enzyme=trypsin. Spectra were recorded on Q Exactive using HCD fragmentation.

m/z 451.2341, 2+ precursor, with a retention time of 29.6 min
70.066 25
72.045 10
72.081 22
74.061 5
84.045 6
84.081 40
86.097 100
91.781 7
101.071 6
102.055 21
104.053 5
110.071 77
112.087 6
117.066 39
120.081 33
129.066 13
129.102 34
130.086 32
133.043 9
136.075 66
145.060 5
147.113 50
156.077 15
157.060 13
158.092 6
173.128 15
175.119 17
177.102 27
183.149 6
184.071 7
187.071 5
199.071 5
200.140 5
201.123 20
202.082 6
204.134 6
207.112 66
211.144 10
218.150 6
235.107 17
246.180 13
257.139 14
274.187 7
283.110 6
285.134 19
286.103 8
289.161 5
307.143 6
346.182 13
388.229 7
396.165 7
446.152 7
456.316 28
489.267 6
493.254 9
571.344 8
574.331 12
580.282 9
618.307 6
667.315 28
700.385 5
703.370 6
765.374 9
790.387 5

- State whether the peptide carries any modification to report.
  Reportable modification: yes; carbamidomethylation on the N-terminus.

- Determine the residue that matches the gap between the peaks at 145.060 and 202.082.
  The residue matching the gap of 57.022 is glycine (G), residue mass 57.021.

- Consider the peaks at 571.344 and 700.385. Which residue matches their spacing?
  The residue mass of glutamate (E) is 129.043, which matches the gap of 129.041.

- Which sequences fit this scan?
  (+57.02)-SGEDPLVK - high

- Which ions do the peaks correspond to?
  imm(P) 70.066 | imm(V) 72.081 | imm(E-H2O) 84.045 | imm(K-NH3) 84.081 | imm(L/I) 86.097 | imm(E) 102.055 | a1 117.066 | y1-H2O 129.102 | y1-NH3 130.086 | b1 145.060 | y1 147.113 | b2-H2O 184.071 | b2 202.082 | y2 246.180 | b4 446.152 | y4 456.316 | y5 571.344 | y6 700.385

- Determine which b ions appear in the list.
  b1, b2 and b4.

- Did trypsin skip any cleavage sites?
  The peptide contains none.

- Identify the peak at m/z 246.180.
  m/z 246.180 is identified as y2, representing the last 2 residues (VK), charge 1+.